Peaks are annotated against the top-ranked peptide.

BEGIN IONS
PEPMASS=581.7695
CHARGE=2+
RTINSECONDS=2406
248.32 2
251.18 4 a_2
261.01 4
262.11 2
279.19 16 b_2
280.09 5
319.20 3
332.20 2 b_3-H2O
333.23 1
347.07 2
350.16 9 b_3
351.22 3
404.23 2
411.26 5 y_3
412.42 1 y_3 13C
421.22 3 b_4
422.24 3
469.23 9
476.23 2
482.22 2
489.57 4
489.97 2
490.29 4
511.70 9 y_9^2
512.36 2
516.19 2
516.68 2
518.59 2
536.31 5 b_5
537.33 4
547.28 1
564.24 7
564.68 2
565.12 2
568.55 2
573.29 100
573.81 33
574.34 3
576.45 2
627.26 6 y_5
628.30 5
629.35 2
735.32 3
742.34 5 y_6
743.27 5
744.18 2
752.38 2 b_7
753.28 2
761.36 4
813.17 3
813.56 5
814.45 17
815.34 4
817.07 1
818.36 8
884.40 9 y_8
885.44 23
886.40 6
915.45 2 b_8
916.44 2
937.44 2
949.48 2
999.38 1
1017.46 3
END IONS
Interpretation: [Formyl]-IHAADSEYTK [0.85]
PTMs: formylation on the N-terminus
Calculated monoisotopic mass: 1161.5302 Da
Precursor error: -5.0 ppm
Explained intensity: 20%
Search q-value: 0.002
Source protein: GS catalytic domain-containing protein (AB1Y20_014018, A0AB34II45)
Protein positions: 645-654
Measured neutral mass: 1161.524 Da
Order not fixed by the main ion series: S6-E7, T9-K10

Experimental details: The sample under study is from Prymnesium parvum. Sample details: strain: 12B1; material: lyophilized cell pellet; extract: tryptic peptides (urea/SDS lysate). Proteins were digested with trypsin. Instrument used: Orbitrap Fusion. Fragmentation used: CID. Expect fragment mass errors of up to 0.5 m/z.